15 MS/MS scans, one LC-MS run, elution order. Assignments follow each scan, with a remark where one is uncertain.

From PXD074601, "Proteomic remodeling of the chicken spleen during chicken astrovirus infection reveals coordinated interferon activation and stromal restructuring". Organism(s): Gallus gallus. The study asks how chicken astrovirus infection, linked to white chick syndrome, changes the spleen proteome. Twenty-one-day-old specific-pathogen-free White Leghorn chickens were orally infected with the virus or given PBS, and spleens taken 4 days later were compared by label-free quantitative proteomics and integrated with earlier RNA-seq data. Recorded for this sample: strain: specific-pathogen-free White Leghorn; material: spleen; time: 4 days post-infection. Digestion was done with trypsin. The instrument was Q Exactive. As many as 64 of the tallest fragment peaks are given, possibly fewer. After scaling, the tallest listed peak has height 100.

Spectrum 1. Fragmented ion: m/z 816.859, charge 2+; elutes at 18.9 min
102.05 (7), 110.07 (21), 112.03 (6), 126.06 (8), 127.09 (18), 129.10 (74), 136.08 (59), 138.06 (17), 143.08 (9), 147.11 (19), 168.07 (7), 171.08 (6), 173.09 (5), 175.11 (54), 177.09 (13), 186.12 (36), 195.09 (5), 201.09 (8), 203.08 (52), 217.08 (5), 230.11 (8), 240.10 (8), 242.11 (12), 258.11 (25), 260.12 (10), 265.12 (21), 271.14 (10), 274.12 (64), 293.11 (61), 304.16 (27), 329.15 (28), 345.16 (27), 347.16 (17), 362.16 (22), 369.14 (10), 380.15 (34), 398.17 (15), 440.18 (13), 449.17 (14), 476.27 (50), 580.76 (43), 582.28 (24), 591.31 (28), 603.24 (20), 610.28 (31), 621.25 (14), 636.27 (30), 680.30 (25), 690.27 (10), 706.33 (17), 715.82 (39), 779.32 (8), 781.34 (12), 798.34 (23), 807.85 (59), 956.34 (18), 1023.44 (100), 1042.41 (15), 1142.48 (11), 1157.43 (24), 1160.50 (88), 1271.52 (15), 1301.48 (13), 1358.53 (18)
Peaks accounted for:
- 147.11: y1
- 591.31: y6
- 706.33: y7
- 1023.44: y10
- 1160.50: y11
- 580.76: y11++
- 680.30: y13++
- 715.82: y14++
- 781.34: y15++
- 203.08: b2
- 274.12: b3
- 345.16: b4
- 610.28: b6
- 798.34: b8
- 1042.41: b10
- 1157.43: b11
- 1301.48: b13
- 129.10: y1-H2O
- 1142.48: y11-H2O
- 1271.52: y12-NH3
- 636.27: y12-NH3++
- 582.28: a6
- 807.85: precursor-H2O++
- 143.08: internal-AA
- 195.09: internal-HG
- 271.14: internal-AAQ
- 110.07: Imm-H
ID: AMAAQHGMEDDGSGKK, probability 0.99
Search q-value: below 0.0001 | Taxon: Gallus gallus | Measured neutral mass: 1631.703 Da

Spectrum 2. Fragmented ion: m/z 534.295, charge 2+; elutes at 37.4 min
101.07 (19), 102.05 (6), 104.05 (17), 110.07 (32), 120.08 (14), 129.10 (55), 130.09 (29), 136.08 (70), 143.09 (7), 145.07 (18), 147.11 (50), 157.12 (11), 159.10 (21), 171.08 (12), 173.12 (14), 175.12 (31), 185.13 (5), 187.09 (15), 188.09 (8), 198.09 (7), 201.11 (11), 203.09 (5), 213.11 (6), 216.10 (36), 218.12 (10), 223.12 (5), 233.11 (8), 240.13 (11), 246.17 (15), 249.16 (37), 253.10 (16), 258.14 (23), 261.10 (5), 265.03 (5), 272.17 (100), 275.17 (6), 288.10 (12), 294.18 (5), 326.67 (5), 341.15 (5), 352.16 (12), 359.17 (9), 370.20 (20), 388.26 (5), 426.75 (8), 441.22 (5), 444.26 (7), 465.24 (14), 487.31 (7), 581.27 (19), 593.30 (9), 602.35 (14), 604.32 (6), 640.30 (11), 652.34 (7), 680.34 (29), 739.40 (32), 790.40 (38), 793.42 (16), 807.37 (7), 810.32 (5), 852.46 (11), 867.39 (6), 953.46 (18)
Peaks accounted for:
- 147.11: y1
- 275.17: y2
- 388.26: y3
- 602.35: y5
- 370.20: y6++
- 426.75: y7++
- 216.10: b3
- 581.27: b6
- 680.34: b7
- 793.42: b8
- 130.09: y1-NH3
- 198.09: b3-H2O
- 652.34: a7
- 465.24: internal-IHDV
- 110.07: Imm-H
ID: SGAIHDVLQK, probability 0.99
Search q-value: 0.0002 | Taxon: Gallus gallus | Measured neutral mass: 1066.575 Da

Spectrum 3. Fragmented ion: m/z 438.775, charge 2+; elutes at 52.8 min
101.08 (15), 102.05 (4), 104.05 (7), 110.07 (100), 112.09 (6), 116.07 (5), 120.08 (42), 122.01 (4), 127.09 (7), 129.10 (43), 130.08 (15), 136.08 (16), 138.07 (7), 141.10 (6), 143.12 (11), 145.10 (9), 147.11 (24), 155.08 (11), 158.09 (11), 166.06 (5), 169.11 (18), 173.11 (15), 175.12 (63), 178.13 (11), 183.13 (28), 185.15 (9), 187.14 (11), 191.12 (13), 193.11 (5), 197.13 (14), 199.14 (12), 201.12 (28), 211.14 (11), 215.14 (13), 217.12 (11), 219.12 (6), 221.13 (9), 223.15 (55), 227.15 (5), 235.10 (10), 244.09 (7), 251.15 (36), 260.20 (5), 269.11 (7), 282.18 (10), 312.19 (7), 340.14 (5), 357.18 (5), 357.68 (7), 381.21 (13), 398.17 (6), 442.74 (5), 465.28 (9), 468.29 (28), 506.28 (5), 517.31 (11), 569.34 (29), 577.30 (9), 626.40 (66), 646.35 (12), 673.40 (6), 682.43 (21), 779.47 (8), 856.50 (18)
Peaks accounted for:
- 175.12: y1
- 626.40: y6
- 251.15: b2
- 158.09: y1-NH3
- 223.15: a2
- 282.18: internal-LPA
- 110.07: Imm-H
- 112.09: Imm-R-NH3
ID: HLPAIIGR, probability 0.60
Measured neutral mass: 875.535 Da

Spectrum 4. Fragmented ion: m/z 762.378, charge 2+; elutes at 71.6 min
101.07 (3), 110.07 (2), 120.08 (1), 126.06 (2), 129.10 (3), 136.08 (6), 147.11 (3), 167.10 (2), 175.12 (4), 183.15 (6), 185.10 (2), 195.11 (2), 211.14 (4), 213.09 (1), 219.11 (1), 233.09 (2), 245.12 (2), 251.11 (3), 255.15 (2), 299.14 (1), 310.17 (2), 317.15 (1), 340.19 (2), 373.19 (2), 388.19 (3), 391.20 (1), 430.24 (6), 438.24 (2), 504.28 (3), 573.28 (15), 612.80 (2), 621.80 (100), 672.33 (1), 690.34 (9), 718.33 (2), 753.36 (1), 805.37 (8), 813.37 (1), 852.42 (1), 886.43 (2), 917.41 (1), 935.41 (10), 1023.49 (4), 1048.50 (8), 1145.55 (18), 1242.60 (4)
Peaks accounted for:
- 147.11: y1
- 438.24: y3
- 672.33: y5
- 886.43: y7
- 1023.49: y8
- 317.15: b3
- 388.19: b4
- 753.36: b7
- 852.42: b8
- 110.07: Imm-H
- 120.08: Imm-F
- 136.08: Imm-Y
ID: STQAIHDVFSQYK, probability 0.90
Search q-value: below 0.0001 | Taxon: Gallus gallus | Measured neutral mass: 1522.741 Da

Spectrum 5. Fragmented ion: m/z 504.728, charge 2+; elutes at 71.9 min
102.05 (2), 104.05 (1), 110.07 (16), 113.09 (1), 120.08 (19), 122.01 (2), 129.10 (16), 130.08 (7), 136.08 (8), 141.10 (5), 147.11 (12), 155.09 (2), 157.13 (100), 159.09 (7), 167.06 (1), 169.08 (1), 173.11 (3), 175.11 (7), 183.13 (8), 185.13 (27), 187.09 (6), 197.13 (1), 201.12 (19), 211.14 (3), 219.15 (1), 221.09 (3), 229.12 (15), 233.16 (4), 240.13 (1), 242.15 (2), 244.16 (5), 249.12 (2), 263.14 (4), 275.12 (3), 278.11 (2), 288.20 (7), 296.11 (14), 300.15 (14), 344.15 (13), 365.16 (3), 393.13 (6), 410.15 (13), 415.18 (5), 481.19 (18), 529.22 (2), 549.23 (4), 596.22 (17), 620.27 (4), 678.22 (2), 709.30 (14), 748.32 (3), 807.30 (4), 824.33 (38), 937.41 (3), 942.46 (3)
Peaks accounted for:
- 147.11: y1
- 296.11: y2
- 410.15: y3
- 481.19: y4
- 596.22: y5
- 709.30: y6
- 824.33: y7
- 937.41: y8
- 393.13: y3-NH3
- 807.30: y7-NH3
- 157.13: a2
- 201.12: internal-LD-CO
- 229.12: internal-LD
- 344.15: internal-DLD
- 415.18: internal-DLDA
ID: ALDLDANC[Methylthio]K, probability 0.99
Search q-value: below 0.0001 | Taxon: Gallus gallus | Measured neutral mass: 1007.441 Da

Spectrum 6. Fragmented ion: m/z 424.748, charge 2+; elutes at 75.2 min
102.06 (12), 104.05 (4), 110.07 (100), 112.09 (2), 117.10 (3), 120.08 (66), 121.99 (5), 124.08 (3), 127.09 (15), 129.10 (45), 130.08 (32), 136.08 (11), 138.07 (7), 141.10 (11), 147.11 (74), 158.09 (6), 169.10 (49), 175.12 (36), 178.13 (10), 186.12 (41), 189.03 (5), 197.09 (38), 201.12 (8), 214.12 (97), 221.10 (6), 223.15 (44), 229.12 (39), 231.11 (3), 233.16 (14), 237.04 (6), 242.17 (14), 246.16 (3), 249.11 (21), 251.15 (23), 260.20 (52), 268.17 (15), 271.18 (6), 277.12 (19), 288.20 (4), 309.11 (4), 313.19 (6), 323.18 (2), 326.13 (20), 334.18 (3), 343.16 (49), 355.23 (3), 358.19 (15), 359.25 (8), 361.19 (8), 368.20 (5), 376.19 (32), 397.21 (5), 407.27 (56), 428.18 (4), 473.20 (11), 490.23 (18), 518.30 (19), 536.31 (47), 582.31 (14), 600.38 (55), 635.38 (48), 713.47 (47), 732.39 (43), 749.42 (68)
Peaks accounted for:
- 147.11: y1
- 260.20: y2
- 407.27: y3
- 536.31: y4
- 635.38: y5
- 749.42: y6
- 214.12: b2
- 313.19: b3
- 129.10: y1-H2O
- 518.30: y4-H2O
- 732.39: y6-NH3
- 197.09: b2-NH3
- 186.12: a2
- 201.12: internal-VE-CO
- 229.12: internal-VE
- 277.12: internal-EF
- 343.16: internal-NVE
- 376.19: internal-VEF
- 490.23: internal-NVEF
- 102.06: Imm-E
- 120.08: Imm-F
ID: VNVEFLK, probability 0.99
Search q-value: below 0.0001 | Taxon: Gallus gallus | Measured neutral mass: 847.481 Da

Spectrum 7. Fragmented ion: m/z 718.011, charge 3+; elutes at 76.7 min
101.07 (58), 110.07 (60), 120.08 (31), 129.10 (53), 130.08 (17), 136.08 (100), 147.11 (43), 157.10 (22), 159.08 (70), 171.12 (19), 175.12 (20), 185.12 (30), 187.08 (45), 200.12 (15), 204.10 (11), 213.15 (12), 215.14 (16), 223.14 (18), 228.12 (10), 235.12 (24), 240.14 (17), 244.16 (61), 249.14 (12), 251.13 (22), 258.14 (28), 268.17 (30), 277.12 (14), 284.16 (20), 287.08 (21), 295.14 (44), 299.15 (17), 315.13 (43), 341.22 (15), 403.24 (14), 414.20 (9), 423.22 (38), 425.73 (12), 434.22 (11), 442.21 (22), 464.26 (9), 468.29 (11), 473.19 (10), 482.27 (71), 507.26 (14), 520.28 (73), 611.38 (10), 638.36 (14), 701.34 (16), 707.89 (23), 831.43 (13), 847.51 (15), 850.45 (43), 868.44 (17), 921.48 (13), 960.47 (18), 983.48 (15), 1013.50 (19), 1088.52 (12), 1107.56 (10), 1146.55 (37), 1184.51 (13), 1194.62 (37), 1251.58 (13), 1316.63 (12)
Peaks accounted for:
- 147.11: y1
- 482.27: y4
- 638.36: y6
- 868.44: y8
- 983.48: y9
- 1146.55: y10
- 1316.63: y12
- 315.13: b3
- 414.20: b4
- 464.26: y4-H2O
- 850.45: y8-H2O
- 425.73: y8-H2O++
- 110.07: Imm-H
- 136.08: Imm-Y
ID: DAQVASYTGIYDTEGVPHTK, probability 0.90
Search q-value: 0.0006 | Taxon: Gallus gallus | Measured neutral mass: 2151.011 Da

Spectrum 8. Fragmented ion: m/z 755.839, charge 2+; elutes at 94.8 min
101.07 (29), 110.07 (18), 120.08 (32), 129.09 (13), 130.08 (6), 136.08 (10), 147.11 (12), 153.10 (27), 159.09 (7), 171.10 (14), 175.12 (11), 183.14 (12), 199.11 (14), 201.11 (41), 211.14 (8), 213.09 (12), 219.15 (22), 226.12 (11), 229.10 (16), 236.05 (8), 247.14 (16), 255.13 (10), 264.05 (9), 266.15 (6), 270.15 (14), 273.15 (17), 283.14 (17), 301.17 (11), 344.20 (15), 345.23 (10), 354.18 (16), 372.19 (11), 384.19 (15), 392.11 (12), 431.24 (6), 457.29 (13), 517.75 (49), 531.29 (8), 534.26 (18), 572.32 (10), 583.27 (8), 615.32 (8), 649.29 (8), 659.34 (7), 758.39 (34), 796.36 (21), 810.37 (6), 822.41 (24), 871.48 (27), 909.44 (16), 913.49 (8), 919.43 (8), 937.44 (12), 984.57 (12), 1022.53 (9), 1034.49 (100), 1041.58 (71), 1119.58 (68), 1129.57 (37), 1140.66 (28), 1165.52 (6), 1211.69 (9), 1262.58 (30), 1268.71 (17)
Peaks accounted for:
- 175.12: y1
- 534.26: y5
- 649.29: y6
- 796.36: y7
- 909.44: y8
- 1022.53: y9
- 1119.58: y10
- 264.05: b2
- 392.11: b3
- 615.32: y11-H2O++
- 236.05: a2
- 101.07: Imm-Q
- 120.08: Imm-F
ID: NC[Methylthio]QPIIFDSTGNR, probability 0.90
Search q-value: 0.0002 | Taxon: Gallus gallus | Measured neutral mass: 1509.663 Da

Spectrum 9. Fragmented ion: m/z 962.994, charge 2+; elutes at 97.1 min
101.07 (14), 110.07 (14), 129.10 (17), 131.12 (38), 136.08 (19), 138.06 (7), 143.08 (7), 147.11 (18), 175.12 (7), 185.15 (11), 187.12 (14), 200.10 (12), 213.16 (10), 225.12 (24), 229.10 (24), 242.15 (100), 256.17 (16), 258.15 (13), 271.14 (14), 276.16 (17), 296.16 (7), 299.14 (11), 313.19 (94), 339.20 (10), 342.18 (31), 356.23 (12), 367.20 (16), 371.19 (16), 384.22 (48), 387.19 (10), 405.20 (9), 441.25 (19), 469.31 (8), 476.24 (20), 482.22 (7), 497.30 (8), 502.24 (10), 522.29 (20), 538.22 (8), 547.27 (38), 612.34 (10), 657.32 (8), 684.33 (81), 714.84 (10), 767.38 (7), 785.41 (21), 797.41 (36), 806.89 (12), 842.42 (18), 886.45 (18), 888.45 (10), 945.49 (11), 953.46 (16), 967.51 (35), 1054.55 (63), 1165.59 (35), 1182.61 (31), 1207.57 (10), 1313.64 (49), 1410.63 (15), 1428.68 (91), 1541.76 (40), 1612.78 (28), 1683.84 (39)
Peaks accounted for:
- 147.11: y1
- 276.16: y2
- 405.20: y3
- 476.24: y4
- 547.27: y5
- 684.33: y6
- 797.41: y7
- 967.51: y9
- 1054.55: y10
- 1182.61: y11
- 1313.64: y12
- 657.32: y12++
- 1428.68: y13
- 714.84: y13++
- 1541.76: y14
- 1612.78: y15
- 806.89: y15++
- 1683.84: y16
- 842.42: y16++
- 242.15: b2
- 313.19: b3
- 384.22: b4
- 497.30: b5
- 612.34: b6
- 129.10: y1-H2O
- 258.15: y2-H2O
- 387.19: y3-H2O
- 1165.59: y11-NH3
- 225.12: b2-NH3
- 296.16: b3-NH3
- 367.20: b4-NH3
- 356.23: a4
- 469.31: a5
- 143.08: internal-AA
- 200.10: internal-QA
- 256.17: internal-AAL
- 271.14: internal-QAA
- 371.19: internal-AALD
- 101.07: Imm-Q
- 110.07: Imm-H
ID: LQAALDMQSGIIHAAEEK, probability 0.99
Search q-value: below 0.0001 | Taxon: Gallus gallus | Measured neutral mass: 1923.973 Da

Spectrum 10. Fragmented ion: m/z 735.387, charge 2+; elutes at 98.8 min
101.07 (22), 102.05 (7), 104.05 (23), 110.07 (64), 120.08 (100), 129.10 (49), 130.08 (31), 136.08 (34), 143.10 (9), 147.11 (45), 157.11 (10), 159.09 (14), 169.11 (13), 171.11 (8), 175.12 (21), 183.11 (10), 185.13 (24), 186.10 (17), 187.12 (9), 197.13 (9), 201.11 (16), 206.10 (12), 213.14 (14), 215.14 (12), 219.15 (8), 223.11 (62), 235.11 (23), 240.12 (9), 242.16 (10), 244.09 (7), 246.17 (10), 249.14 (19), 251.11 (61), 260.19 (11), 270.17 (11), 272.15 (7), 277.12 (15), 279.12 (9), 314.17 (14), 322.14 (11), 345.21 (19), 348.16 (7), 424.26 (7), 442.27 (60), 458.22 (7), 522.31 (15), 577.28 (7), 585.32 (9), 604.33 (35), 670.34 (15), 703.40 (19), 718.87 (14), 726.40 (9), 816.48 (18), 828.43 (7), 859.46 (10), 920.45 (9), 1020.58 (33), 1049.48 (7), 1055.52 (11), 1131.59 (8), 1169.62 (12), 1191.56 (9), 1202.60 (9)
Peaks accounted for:
- 147.11: y1
- 604.33: y6
- 703.40: y7
- 816.48: y8
- 1020.58: y10
- 322.14: b3
- 442.27: y4-H2O
- 1131.59: y11-NH3
- 223.11: a2
- 314.17: internal-DVV
- 120.08: Imm-F
- 136.08: Imm-Y
ID: SYAQGFLVGSDVVK, probability 0.90
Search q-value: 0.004 | Taxon: Gallus gallus | Measured neutral mass: 1468.759 Da

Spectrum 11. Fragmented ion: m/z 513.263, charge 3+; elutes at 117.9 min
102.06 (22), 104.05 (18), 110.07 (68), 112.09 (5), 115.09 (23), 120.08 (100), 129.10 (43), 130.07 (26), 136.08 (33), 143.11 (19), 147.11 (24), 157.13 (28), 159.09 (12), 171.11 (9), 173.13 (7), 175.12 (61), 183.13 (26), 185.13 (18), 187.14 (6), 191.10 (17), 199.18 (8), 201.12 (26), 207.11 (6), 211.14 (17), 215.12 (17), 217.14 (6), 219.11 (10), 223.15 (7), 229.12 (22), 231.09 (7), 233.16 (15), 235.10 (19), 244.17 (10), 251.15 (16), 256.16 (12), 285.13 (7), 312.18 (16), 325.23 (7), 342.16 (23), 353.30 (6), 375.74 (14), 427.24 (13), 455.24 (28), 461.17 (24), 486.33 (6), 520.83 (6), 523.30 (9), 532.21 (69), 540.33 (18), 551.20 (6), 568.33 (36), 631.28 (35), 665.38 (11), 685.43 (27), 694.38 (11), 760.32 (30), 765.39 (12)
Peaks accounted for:
- 175.12: y1
- 312.18: y2
- 461.17: y3
- 231.09: y3++
- 532.21: y4
- 631.28: y5
- 760.32: y6
- 171.11: b2
- 455.24: b4
- 568.33: b5
- 665.38: b6
- 427.24: a4
- 540.33: a5
- 201.12: internal-EV-CO
- 211.14: internal-LP
- 223.15: internal-HL-CO
- 229.12: internal-EV
- 251.15: internal-HL
- 285.13: internal-FH
- 342.16: internal-GFH
- 102.06: Imm-E
- 110.07: Imm-H
- 112.09: Imm-R-NH3
- 120.08: Imm-F
ID: LGFHLPLEVAC[Methylthio]HR, probability 0.99
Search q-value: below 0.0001 | Taxon: Gallus gallus | Measured neutral mass: 1536.767 Da

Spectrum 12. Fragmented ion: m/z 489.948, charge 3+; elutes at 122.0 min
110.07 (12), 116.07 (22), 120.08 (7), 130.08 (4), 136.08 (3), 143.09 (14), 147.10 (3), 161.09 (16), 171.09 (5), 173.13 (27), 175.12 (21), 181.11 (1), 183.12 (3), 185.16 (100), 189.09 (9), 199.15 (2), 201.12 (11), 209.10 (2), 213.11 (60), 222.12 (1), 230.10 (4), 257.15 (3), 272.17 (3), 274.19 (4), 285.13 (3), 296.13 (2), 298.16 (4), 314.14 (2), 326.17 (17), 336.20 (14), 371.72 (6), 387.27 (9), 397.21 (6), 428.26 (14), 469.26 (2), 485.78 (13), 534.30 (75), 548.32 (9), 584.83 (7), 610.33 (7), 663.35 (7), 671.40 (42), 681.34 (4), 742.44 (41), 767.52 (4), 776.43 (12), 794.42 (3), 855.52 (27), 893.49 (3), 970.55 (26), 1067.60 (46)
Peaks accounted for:
- 175.12: y1
- 274.19: y2
- 387.27: y3
- 671.40: y5
- 336.20: y5++
- 742.44: y6
- 371.72: y6++
- 855.52: y7
- 428.26: y7++
- 970.55: y8
- 485.78: y8++
- 1067.60: y9
- 534.30: y9++
- 584.83: y10++
- 161.09: internal-ST-CO
- 181.11: internal-AH-CO
- 189.09: internal-ST
- 201.12: internal-IS
- 209.10: internal-AH
- 285.13: internal-HF
- 296.13: internal-TPD-H2O
- 314.14: internal-TPD
- 326.17: internal-PDL
- 397.21: internal-PDLA
- 469.26: internal-LAHF
- 681.34: internal-PDLAHF
- 110.07: Imm-H
- 120.08: Imm-F
ID: VISTPDLAHFLVR, probability 0.99
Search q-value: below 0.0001 | Taxon: Gallus gallus | Measured neutral mass: 1466.822 Da

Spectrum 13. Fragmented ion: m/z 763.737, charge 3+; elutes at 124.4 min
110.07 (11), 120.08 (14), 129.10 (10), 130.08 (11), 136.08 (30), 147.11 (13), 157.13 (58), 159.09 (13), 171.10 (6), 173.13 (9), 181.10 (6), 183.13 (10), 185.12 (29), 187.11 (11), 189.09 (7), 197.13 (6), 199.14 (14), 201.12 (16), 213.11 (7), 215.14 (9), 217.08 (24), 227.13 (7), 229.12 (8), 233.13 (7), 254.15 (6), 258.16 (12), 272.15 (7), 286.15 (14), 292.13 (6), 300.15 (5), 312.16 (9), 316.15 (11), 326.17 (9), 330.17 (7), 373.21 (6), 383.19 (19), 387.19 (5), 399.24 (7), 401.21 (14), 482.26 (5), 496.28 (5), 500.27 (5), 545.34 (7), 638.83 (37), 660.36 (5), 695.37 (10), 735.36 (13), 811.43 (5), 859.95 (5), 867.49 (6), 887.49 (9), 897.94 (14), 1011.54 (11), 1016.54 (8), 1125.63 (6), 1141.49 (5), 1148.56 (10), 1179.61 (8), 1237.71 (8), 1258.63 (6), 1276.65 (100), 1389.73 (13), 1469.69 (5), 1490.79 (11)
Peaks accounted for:
- 147.11: y1
- 545.34: y4
- 660.36: y5
- 887.49: y7
- 1016.54: y8
- 1179.61: y9
- 1276.65: y10
- 638.83: y10++
- 1389.73: y11
- 695.37: y11++
- 1490.79: y12
- 859.95: y14++
- 401.21: b4
- 500.27: b5
- 1258.63: y10-H2O
- 254.15: b3-H2O
- 383.19: b4-H2O
- 482.26: b5-H2O
- 157.13: a2
- 373.21: a4
- 173.13: internal-IS-CO
- 189.09: internal-SE-CO
- 197.13: internal-LT-H2O
- 201.12: internal-IS
- 215.14: internal-LT
- 217.08: internal-SE
- 312.16: internal-ISE-H2O
- 316.15: internal-SEV
- 330.17: internal-ISE
- 387.19: internal-SEVA
- 399.24: internal-EIR
- 136.08: Imm-Y
ID: AISEVADLTLPYENLDEIRK, probability 0.99
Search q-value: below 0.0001 | Taxon: Gallus gallus | Measured neutral mass: 2288.189 Da

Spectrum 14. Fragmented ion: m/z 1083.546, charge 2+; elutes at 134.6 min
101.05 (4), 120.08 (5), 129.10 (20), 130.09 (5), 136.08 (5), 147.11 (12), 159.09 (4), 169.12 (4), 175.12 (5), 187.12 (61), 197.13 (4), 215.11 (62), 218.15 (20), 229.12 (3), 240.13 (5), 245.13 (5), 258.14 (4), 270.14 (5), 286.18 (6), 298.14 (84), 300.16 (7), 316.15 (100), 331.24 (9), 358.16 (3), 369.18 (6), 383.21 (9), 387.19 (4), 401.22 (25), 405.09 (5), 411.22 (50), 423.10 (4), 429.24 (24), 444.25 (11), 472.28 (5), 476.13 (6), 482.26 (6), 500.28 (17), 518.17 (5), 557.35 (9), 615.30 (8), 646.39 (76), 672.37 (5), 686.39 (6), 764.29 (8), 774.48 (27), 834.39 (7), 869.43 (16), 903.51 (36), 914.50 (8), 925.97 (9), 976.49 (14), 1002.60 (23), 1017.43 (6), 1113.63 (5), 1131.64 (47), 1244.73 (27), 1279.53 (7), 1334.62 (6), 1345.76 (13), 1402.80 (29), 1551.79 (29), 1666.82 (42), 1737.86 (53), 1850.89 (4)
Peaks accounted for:
- 147.11: y1
- 218.15: y2
- 331.24: y3
- 646.39: y6
- 774.48: y7
- 903.51: y8
- 1002.60: y9
- 1131.64: y10
- 1244.73: y11
- 1345.76: y12
- 1402.80: y13
- 1551.79: y14
- 1666.82: y15
- 1737.86: y16
- 869.43: y16++
- 925.97: y17++
- 976.49: y18++
- 316.15: b3
- 429.24: b4
- 500.28: b5
- 615.30: b6
- 764.29: b7
- 130.09: y1-NH3
- 1113.63: y10-H2O
- 298.14: b3-H2O
- 411.22: b4-H2O
- 482.26: b5-H2O
- 1017.43: b10-H2O
- 229.12: internal-EV
- 240.13: internal-EK-H2O
- 245.13: internal-PF
- 258.14: internal-EK
- 286.18: internal-TIA
- 300.16: internal-IAD
- 358.16: internal-EVE
- 423.10: internal-DC[Methylthio]GT
- 120.08: Imm-F
ID: DVTIADC[Methylthio]GTIEVEKPFAIAK, probability 0.99
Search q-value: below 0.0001 | Measured neutral mass: 2165.077 Da

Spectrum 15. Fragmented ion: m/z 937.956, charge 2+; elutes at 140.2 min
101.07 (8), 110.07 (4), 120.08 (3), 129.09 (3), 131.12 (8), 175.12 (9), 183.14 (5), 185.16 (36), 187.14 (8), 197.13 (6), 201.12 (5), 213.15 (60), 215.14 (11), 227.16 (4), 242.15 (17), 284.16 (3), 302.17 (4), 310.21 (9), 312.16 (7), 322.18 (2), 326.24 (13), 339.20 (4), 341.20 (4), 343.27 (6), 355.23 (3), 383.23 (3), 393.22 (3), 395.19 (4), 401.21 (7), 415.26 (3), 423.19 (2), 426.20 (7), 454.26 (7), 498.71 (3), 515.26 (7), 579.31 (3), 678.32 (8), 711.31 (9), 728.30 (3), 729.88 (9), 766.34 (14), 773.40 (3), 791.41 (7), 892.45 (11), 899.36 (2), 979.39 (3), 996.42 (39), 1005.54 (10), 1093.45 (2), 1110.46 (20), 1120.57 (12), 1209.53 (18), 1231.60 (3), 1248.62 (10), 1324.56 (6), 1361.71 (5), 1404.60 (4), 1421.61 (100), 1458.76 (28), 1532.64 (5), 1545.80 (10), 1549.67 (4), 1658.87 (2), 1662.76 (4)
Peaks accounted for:
- 175.12: y1
- 322.18: y2
- 393.22: y3
- 579.31: y4
- 728.30: y5
- 899.36: y7
- 996.42: y8
- 498.71: y8++
- 1110.46: y9
- 1209.53: y10
- 1324.56: y11
- 1421.61: y12
- 711.31: y12++
- 1549.67: y13
- 1662.76: y14
- 326.24: b3
- 979.39: y8-NH3
- 1093.45: y9-NH3
- 1404.60: y12-NH3
- 1532.64: y13-NH3
- 766.34: y13-H2O++
- 242.15: internal-LQ
- 312.16: internal-PDV
- 339.20: internal-LQP
- 355.23: internal-ILQ
- 101.07: Imm-Q
- 120.08: Imm-F
ID: VILQPDVNPGNC[Methylthio]WAFR, probability 0.99
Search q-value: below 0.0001 | Taxon: Gallus gallus | Measured neutral mass: 1873.897 Da
Probably mixed in: ITISPLQDLTLYNPER, 2+, precursor 937.01. Ions: y3 401.21, b4 415.26, y4 515.26, y5 678.32, y6 791.41, y7 892.45, y8 1005.54, y9 1120.57, y10 1248.62, y11 1361.71, y12 1458.76, y13 1545.80, y14 1658.87